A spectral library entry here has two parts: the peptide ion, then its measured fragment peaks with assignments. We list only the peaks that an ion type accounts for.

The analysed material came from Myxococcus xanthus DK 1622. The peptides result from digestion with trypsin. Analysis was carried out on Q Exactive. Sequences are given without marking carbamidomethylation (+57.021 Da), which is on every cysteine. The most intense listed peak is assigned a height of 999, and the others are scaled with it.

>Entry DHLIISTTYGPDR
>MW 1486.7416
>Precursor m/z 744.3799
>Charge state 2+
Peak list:
110.072 ... 237 = immonium H
136.076 ... 73 = immonium Y
157.109 ... 52 = y1-H2O
158.092 ... 50 = y1-NH3
175.119 ... 483 = y1
225.099 ... 77 = a2
253.093 ... 999 = b2
348.168 ... 140 = b3-H2O
366.177 ... 859 = b3
479.259 ... 229 = b4
607.287 ... 45 = y5
708.338 ... 43 = y6
896.415 ... 276 = y8
1009.498 ... 461 = y9
1122.579 ... 468 = y10
1235.658 ... 272 = y11
//
Match probability: 99%

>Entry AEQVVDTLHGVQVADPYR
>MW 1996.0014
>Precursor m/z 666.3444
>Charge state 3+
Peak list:
173.092 ... 369 = a2
175.119 ... 174 = y1
200.139 ... 112 = internal QV-CO
201.087 ... 273 = b2
215.103 ... 46 = internal VD
217.082 ... 25 = internal DT
228.135 ... 57 = internal QV
240.099 ... 51 = internal EQ-H2O
258.109 ... 69 = internal EQ
316.151 ... 62 = internal VDT
329.146 ... 314 = b3
418.210 ... 62 = y3-NH3
428.213 ... 64 = b4
435.235 ... 999 = y3
550.263 ... 52 = y4
566.299 ... 25 = b11-H2O 2+
571.292 ... 204 = y10 2+
621.298 ... 110 = y5
627.832 ... 42 = y11 2+
678.355 ... 73 = y12 2+
720.363 ... 101 = y6
735.870 ... 136 = y13 2+
785.403 ... 187 = y14 2+
831.397 ... 24 = y7-NH3
834.939 ... 133 = y15 2+
848.427 ... 131 = y7
889.963 ... 44 = y16-H2O 2+
890.458 ... 112 = y16-NH3 2+
947.492 ... 54 = y8
1004.515 ... 349 = y9
1141.578 ... 154 = y10
//
Match probability: 99%

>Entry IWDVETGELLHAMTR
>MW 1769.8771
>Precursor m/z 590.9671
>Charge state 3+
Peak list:
159.077 ... 67 = internal TG
159.092 ... 700 = immonium W
175.119 ... 303 = y1
187.071 ... 148 = internal GE
187.108 ... 916 = internal DV-CO
201.124 ... 340 = internal VE-CO
215.102 ... 443 = internal DV
229.118 ... 141 = internal VE
243.134 ... 65 = internal EL
272.176 ... 752 = a2
276.168 ... 120 = y2
288.118 ... 145 = internal ETG
300.172 ... 350 = b2
302.114 ... 369 = internal WD
308.155 ... 140 = y5 2+
344.144 ... 186 = internal DVE
401.204 ... 79 = internal TGEL
407.206 ... 220 = y3
415.197 ... 295 = b3
421.241 ... 97 = y7 2+
478.244 ... 566 = y4
564.795 ... 325 = y10 2+
598.280 ... 78 = y5-NH3
615.303 ... 999 = y5
620.310 ... 198 = y11-H2O 2+
629.317 ... 202 = y11 2+
678.848 ... 163 = y12 2+
728.387 ... 595 = y6
736.362 ... 205 = y13 2+
820.892 ... 69 = y14-NH3 2+
841.472 ... 451 = y7
970.512 ... 185 = y8
1027.535 ... 564 = y9
1128.583 ... 512 = y10
1257.628 ... 286 = y11
//
Match probability: 99%

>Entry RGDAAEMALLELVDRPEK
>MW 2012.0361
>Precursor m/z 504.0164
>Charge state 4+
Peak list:
147.113 ... 235 = y1
157.133 ... 175 = internal AL-CO
185.129 ... 170 = internal AL
199.181 ... 230 = internal LL-CO
203.085 ... 123 = internal MA
215.139 ... 271 = internal LE-CO
227.175 ... 144 = internal LL
243.134 ... 250 = internal LE
298.213 ... 50 = internal ALL
316.169 ... 84 = internal MAL
329.157 ... 261 = b3
356.218 ... 126 = internal LLE
373.211 ... 49 = y3
400.194 ... 364 = b4
428.748 ... 85 = y7 2+
471.230 ... 441 = b5
484.263 ... 151 = y8-H2O 2+
493.270 ... 103 = y8 2+
529.308 ... 219 = y4
549.812 ... 262 = y9 2+
572.277 ... 215 = a6
600.274 ... 999 = b6
641.875 ... 147 = y11 2+
644.334 ... 225 = y5
703.321 ... 47 = a7
707.400 ... 91 = y12 2+
731.312 ... 290 = b7
743.405 ... 359 = y6
802.351 ... 189 = b8
856.487 ... 364 = y7
967.525 ... 49 = y8-H2O
985.527 ... 333 = y8
1098.619 ... 136 = y9
//
Match probability: 99%

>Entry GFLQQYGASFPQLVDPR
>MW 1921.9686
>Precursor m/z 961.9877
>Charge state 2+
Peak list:
136.076 ... 13 = immonium Y
175.119 ... 100 = y1
177.102 ... 36 = a2
205.097 ... 68 = b2
242.151 ... 76 = internal LQ
255.144 ... 10 = y2-NH3
257.124 ... 36 = internal QQ
272.172 ... 999 = y2
318.180 ... 68 = b3
339.203 ... 16 = internal PQL
370.207 ... 11 = internal LQQ
387.198 ... 13 = y3
446.239 ... 15 = b4
574.296 ... 13 = b5
737.361 ... 14 = b6
824.460 ... 138 = y7
971.528 ... 47 = y8
1058.562 ... 52 = y9
1129.597 ... 17 = y10
1186.622 ... 131 = y11
1349.685 ... 82 = y12
1459.724 ... 29 = y13-H2O
1477.746 ... 35 = y13
//
Match probability: 99%